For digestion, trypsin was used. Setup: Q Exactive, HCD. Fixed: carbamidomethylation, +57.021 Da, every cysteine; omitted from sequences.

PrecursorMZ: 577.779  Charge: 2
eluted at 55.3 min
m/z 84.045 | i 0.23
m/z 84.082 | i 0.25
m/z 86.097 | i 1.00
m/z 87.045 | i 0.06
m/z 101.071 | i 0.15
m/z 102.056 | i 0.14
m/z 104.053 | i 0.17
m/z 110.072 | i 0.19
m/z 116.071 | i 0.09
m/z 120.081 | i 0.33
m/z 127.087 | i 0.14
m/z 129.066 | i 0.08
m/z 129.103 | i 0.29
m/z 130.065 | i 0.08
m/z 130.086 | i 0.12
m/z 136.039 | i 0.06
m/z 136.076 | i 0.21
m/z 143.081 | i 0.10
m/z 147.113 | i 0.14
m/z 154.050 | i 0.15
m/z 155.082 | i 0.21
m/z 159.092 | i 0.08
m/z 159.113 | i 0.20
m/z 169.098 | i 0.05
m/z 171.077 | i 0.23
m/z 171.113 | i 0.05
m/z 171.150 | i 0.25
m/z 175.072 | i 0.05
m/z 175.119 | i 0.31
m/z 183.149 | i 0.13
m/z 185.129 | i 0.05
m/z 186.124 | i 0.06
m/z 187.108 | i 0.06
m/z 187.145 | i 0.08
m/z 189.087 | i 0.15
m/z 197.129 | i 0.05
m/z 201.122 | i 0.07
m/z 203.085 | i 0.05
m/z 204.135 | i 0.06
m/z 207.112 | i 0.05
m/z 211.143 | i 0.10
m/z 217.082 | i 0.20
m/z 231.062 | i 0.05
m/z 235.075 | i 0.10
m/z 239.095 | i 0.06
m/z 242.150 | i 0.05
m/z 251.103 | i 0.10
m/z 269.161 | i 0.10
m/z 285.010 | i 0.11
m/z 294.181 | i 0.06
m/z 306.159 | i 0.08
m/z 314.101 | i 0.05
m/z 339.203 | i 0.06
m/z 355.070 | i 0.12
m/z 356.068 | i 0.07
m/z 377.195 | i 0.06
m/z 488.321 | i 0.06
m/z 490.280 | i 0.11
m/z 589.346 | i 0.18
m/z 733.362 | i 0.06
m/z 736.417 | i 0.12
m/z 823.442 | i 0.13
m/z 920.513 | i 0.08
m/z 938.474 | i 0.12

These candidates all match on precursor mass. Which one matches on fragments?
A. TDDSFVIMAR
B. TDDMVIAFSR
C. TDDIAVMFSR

A

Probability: 0.99
Annotated peaks:
86.097  immonium L/I
104.053  immonium M
120.081  immonium F
175.119  y1
189.087  a2
217.082  b2
314.101  b3-H2O
377.195  y3
490.280  y4
589.346  y5
736.417  y6
823.442  y7
938.474  y8